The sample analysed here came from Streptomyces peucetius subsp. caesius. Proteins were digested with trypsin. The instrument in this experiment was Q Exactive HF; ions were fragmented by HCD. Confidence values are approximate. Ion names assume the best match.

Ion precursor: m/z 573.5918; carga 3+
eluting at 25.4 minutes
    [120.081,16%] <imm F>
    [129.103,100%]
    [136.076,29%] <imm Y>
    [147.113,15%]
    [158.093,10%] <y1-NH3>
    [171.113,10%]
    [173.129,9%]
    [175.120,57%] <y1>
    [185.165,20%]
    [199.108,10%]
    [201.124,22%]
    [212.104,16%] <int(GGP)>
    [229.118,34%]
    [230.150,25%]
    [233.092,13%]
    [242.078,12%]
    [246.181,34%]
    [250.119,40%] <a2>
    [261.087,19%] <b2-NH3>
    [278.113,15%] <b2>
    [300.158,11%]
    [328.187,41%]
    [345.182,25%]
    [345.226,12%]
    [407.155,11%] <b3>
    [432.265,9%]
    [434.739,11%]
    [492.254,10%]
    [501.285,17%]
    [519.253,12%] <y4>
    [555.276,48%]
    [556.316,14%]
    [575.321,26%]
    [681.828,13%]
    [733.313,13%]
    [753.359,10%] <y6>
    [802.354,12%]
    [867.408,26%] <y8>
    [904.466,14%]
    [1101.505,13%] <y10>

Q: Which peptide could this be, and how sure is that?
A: NYEPNSFGGPHQTDR (0.99)